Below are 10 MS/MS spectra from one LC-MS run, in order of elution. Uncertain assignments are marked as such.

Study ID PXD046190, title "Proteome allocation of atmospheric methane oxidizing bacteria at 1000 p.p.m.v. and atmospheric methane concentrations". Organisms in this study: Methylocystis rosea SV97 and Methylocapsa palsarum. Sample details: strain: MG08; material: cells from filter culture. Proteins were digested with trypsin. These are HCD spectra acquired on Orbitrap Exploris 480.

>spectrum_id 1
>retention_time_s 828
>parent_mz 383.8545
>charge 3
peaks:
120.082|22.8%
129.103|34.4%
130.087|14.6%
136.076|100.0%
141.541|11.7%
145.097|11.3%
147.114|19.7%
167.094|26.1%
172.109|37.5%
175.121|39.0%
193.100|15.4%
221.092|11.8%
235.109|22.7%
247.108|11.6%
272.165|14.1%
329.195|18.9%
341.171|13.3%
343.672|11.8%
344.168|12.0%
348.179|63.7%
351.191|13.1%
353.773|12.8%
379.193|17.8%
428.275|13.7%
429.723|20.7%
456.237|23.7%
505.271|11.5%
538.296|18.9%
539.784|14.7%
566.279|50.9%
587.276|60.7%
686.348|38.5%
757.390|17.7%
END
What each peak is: 175.121 = y1 +R | 456.237 = y3 +SH[Carbamidomethyl] | 587.276 = y4 +M | 686.348 = y5 +V | 343.672 = y5++ | 757.390 = y6 +A | 379.193 = y6++ | 429.723 = y7++ +T | 341.171 = y8+++ +Y | 351.191 = y2-H2O | 272.165 = internal TAV | 136.076 = immonium Y
Sequence: AGYTAVMSH[Carbamidomethyl]R (prob. 0.70); something else (prob. 0.30)

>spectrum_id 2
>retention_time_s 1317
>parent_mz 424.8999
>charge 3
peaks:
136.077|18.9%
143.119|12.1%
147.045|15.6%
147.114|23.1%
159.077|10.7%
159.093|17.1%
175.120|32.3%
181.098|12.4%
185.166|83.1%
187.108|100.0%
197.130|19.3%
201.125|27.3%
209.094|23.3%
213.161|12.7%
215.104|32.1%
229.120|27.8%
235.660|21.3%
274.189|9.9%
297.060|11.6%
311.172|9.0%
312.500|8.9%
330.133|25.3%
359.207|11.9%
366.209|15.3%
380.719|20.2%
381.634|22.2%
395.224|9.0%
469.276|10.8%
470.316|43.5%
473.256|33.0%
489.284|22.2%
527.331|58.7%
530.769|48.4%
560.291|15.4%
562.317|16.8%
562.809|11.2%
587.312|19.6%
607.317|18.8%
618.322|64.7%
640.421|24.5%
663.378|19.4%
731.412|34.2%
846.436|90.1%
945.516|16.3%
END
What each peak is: 175.120 = y1 +R | 489.284 = y3 +K[Carbamidomethyl]E | 618.322 = y4 +E | 731.412 = y5 +I | 366.209 = y5++ | 846.436 = y6 +D | 945.516 = y7 +V | 473.256 = y7++ | 530.769 = y8++ +D | 587.312 = y9++ +L | 213.161 = b2 +VL | 185.166 = a2 | 330.133 = internal DVD
Sequence: VLDVDIEK[Carbamidomethyl]ER (prob. 0.50); VLDVDIEKE[Carbamidomethyl]R (prob. 0.20); something else (prob. 0.30)

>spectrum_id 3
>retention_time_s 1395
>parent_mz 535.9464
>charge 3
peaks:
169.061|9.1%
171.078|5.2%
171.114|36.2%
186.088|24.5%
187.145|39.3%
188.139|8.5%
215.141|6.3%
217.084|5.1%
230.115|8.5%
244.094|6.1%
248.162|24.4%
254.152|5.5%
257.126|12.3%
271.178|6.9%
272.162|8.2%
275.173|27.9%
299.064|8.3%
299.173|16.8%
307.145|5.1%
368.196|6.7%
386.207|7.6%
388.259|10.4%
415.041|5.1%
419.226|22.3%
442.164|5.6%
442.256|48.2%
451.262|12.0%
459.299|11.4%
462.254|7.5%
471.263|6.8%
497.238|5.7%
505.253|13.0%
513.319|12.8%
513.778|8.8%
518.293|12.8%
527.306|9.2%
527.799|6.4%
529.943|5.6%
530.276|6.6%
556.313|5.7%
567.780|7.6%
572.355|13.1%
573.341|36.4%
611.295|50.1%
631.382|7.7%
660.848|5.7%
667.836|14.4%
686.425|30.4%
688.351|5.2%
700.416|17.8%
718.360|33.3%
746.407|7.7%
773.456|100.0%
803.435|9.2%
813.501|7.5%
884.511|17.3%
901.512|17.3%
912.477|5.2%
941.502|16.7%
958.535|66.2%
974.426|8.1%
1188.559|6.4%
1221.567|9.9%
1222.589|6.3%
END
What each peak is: 248.162 = y2 +TK | 567.780 = y9++ | 611.295 = y10++ +S | 667.836 = y11++ +I | 718.360 = y12++ +T | 171.114 = b2 +GI | 272.162 = b3 +T | 254.152 = b3-H2O | 529.943 = prec-H2O+++ | 530.276 = prec-H2O+++ 13C
Sequence: GITISTAH[Carbamidomethyl]VEYETK (prob. 0.15); GITISTAHVE[Carbamidomethyl]YETK (prob. 0.15); GITISTAHVEYE[Carbamidomethyl]TK (prob. 0.10); something else (prob. 0.60)

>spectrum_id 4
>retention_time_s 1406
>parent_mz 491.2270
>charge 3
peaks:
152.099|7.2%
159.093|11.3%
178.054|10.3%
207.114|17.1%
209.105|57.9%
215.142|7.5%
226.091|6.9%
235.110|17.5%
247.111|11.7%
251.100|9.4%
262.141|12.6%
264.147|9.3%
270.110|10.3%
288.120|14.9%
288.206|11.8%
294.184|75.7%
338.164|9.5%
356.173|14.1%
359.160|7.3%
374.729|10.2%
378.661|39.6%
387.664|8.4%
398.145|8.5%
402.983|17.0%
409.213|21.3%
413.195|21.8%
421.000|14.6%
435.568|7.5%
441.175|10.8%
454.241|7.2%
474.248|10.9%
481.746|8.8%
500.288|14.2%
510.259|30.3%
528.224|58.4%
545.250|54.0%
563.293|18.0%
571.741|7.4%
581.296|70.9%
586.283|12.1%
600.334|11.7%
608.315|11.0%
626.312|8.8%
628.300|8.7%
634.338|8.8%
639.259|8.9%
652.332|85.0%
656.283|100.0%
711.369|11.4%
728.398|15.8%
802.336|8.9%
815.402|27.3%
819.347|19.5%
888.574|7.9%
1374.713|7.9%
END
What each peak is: 294.184 = y2 +FK | 409.213 = y3 +D | 510.259 = y4 +T | 581.296 = y5 +A | 652.332 = y6 +A | 815.402 = y7 +Y | 209.105 = b2 +HA | 356.173 = b3 +F | 413.195 = b4 +G | 528.224 = b5 +D | 656.283 = b6 +Q | 819.347 = b7 +Y | 338.164 = b3-H2O | 639.259 = b6-NH3 | 207.114 = internal YA-CO | 235.110 = internal YA | 270.110 = internal ATD-H2O | 288.120 = internal ATD | 359.160 = internal AATD
Sequence: HAFGDQYAATDFK as its M+1 isotope (prob. 0.90)
Order not fixed by the main ion series: H1-A2, F12-K13

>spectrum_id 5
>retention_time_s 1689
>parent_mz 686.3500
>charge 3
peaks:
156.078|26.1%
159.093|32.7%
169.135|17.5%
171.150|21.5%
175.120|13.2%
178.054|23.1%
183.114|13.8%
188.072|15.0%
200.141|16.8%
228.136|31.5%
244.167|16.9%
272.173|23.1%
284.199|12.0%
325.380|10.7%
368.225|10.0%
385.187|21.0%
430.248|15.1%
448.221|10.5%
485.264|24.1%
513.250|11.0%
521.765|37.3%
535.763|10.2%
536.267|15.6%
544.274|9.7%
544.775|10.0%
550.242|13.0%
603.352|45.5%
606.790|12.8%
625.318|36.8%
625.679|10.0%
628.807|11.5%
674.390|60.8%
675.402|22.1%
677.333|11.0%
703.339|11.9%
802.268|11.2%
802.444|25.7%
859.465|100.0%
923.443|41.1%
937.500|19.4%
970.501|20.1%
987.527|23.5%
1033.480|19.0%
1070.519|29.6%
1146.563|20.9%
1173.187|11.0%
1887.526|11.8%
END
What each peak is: 175.120 = y1 +R | 603.352 = y5 | 674.390 = y6 +A | 802.444 = y7 +Q | 859.465 = y8 +G | 987.527 = y9 +Q | 625.318 = b5 | 923.443 = b9 | 1070.519 = b10 +F | 535.763 = b10++ | 970.501 = y9-NH3 | 485.264 = y9-H2O++ | 385.187 = internal QGQA
Sequence: IM[Oxidation]VHQPSGGFQGQASDILR (prob. 0.80); IMVH[Oxidation]QPSGGFQGQASDILR (prob. 0.10)

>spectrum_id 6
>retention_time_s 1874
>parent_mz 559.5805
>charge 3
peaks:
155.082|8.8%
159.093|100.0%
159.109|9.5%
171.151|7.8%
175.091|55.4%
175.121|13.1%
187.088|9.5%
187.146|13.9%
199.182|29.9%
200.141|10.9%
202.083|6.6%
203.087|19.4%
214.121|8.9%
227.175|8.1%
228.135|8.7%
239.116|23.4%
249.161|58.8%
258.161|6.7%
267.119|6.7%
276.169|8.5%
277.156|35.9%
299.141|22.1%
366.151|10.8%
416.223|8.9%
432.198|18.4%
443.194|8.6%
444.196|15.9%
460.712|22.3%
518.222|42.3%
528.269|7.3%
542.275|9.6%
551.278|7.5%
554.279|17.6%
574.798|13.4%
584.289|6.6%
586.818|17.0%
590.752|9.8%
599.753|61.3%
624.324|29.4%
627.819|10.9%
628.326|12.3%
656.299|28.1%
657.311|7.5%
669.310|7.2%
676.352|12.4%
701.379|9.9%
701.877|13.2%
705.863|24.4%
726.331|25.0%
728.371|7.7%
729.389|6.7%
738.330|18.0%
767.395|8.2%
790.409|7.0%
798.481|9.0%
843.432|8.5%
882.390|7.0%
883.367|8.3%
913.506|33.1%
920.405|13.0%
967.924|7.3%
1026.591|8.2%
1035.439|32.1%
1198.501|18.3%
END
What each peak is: 175.121 = y1 +R | 554.279 = y4 +TMF | 669.310 = y5 +D | 726.331 = y6 +G | 432.198 = y7++ +H | 920.405 = y8 +G | 460.712 = y8++ | 1035.439 = y9 +N[Deamidated] | 518.222 = y9++ | 1198.501 = y10 +Y | 599.753 = y10++ | 656.299 = y11++ +L | 203.087 = b2 +AM | 366.151 = b3 +Y | 590.752 = y10-H2O++ | 175.091 = a2
Sequence: AMYLYN[Deamidated]GHGDTMFR (prob. 0.99)
Order not fixed by the main ion series: A1-M2, T11-F13

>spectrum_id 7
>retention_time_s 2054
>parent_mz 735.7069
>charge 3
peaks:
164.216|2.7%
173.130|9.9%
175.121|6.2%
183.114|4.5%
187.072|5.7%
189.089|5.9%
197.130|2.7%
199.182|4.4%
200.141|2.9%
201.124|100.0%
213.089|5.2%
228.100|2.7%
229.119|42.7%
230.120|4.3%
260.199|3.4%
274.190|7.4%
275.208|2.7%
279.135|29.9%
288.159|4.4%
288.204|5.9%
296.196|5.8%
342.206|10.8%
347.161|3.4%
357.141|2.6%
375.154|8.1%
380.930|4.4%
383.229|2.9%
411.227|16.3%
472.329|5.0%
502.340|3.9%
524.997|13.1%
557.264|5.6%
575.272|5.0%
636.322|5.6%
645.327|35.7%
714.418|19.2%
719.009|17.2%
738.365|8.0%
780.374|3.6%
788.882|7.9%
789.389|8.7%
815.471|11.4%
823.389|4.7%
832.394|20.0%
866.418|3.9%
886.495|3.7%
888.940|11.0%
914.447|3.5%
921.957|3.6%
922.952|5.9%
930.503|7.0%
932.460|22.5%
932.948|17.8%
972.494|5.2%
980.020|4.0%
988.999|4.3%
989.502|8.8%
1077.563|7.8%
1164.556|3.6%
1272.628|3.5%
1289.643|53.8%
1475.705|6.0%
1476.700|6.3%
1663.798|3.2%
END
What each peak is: 275.208 = y2 +KK | 502.340 = y4 +NI | 714.418 = y6 +PD | 815.471 = y7 +T | 930.503 = y8 +D | 1077.563 = y9 +F | 1289.643 = y11 +PD | 645.327 = y11++ | 1475.705 = y13 +GE | 738.365 = y13++ | 229.119 = b2 +DI | 342.206 = b3 +I | 1272.628 = y11-NH3 | 636.322 = y11-H2O++ | 922.952 = y17-NH3++ | 411.227 = b4-H2O | 201.124 = a2 | 187.072 = internal GE | 213.089 = internal PD | 288.159 = internal SLS | 1476.700 = y13 13C
Sequence: DIISLSVGEPDFDTPDNIKK as its M+2 isotope (prob. 0.90)
Order not fixed by the main ion series: D1-I2, S4-V7, G8-E9, P10-D11, P15-D16, N17-I18

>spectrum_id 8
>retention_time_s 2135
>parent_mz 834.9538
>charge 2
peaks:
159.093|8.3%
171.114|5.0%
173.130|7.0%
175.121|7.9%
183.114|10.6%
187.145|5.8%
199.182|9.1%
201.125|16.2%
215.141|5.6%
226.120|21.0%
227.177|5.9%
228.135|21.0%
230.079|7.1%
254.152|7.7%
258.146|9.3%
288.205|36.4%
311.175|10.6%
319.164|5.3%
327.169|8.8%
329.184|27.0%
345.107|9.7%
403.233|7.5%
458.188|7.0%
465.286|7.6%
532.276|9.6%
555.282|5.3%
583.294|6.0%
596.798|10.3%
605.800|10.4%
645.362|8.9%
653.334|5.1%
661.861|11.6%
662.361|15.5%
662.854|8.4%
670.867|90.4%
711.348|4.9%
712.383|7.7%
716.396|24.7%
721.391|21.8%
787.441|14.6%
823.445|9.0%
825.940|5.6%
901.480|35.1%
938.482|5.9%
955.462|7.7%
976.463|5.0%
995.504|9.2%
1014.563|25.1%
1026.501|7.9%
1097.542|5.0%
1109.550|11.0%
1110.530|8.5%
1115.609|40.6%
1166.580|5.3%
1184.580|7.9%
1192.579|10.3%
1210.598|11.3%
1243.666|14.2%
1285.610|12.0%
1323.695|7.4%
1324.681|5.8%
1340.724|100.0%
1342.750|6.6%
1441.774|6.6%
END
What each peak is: 175.121 = y1 +R | 288.205 = y2 +L | 403.233 = y3 +D | 532.276 = y4 +E | 645.362 = y5 +I | 716.396 = y6 +A | 787.441 = y7 +A | 901.480 = y8 +N | 1014.563 = y9 +L | 1115.609 = y10 +T | 1243.666 = y11 +Q | 1340.724 = y12 +P | 670.867 = y12++ | 1441.774 = y13 +T | 721.391 = y13++ | 228.135 = b3 +AGV | 329.184 = b4 +T | 1323.695 = y12-NH3 | 661.861 = y12-H2O++ | 712.383 = y13-H2O++ | 311.175 = b4-H2O | 173.130 = internal VT-CO | 183.114 = internal VT-H2O | 187.145 = internal TL-CO | 201.125 = internal VT | 215.141 = internal TL | 226.120 = internal PQ | 258.146 = internal GVT | 327.169 = internal TPQ | 662.361 = y12-H2O++ 13C
Sequence: AGVTPQTLNAAIEDLR (prob. 0.99)
Order not fixed by the main ion series: A1-V3

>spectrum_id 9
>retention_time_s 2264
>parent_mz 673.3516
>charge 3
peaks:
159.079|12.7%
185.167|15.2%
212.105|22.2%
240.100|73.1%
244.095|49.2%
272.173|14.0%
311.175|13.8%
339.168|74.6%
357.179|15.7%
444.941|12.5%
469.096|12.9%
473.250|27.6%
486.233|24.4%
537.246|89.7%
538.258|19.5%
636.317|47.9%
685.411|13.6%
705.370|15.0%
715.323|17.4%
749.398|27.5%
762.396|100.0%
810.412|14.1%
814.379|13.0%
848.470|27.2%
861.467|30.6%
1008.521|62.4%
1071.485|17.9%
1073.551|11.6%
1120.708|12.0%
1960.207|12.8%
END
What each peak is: 212.105 = y3++ +M[Oxidation]TR | 537.246 = y5 +GG | 636.317 = y6 +V | 749.398 = y7 +L | 848.470 = y8 +V | 244.095 = b3 +DAG | 357.179 = b4 +L | 715.323 = b8 | 1071.485 = b11 +INE | 473.250 = y5-CH4SO | 339.168 = b4-H2O | 810.412 = b9-H2O | 159.079 = a2
Sequence: DAGLTAGEINEVVLVGGM[Oxidation]TR (prob. 0.90)
Order not fixed by the main ion series: D1-G3, T5-E8, I9-E11, M18-R20

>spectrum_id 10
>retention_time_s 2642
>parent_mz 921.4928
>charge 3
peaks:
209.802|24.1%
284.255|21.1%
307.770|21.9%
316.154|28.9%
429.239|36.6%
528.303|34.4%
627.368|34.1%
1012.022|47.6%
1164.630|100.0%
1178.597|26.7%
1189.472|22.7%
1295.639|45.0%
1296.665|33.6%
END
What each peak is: 1164.630 = y11 | 1295.639 = y12 +M | 316.154 = b3 +VTD | 429.239 = b4 +I | 528.303 = b5 +V | 627.368 = b6 +V
Sequence: VTDIVVLVVAADDGVMPQTAEAIAHAR as its M+1 isotope (prob. 0.60); something else (prob. 0.40)